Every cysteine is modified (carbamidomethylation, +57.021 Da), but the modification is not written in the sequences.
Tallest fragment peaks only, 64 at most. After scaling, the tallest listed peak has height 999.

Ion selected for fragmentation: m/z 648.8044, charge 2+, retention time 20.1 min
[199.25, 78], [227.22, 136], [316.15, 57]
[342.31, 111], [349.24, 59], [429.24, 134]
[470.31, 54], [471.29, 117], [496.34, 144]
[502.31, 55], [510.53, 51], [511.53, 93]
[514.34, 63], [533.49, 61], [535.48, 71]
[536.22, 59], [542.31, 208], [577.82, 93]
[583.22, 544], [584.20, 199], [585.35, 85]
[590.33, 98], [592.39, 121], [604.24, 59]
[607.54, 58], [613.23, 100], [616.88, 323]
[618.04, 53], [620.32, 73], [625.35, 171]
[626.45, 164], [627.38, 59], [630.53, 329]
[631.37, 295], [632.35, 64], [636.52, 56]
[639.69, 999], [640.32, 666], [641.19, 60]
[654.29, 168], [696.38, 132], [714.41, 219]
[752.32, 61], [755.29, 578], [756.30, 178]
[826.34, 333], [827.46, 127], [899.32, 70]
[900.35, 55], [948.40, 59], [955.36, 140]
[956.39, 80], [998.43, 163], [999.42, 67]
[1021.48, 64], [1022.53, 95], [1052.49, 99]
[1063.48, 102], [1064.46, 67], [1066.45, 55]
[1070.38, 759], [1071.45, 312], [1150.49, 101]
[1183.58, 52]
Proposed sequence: LLDEATASM(+15.99)DSK
ID confidence: 99%
PTMs: oxidation on M9
Chemical formula: C52H89N13O23S
Bond coverage: 11 of 11
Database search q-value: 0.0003
Precursor neutral mass: 1295.594 Da
Cleavage: one end was not made by the enzyme
Stretches of unproven order: none
Fragment annotation: 199.25 [a2] | 227.22 [b2] | 342.31 [b3] | 349.24 [y3] | 471.29 [b4] | 496.34 [y4] | 514.34 [a5] | 542.31 [b5] | 583.22 [y5] | 584.20 [y5 M+1] | 592.39 [y11^2] | 625.35 [b6-H2O] | 639.69 [parent-H2O^2] | 654.29 [y6] | 696.38 [b7-H2O] | 714.41 [b7] | 755.29 [y7] | 756.30 [y7 M+1] | 826.34 [y8] | 827.46 [y8 M+1] | 948.40 [b9] | 955.36 [y9] | 956.39 [y9 M+1] | 1052.49 [y10-H2O] | 1063.48 [b10] | 1064.46 [b10 M+1] | 1070.38 [y10] | 1071.45 [y10 M+1] | 1150.49 [b11] | 1183.58 [y11]

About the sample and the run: Sample conditions: run type: standard; material: synthetic tryptic peptide pool. Peptides were fragmented with CID and the spectra were recorded on Orbitrap Fusion ETD. MS2 resolution: low (0.5 m/z tolerance). The peptides are synthetic standards.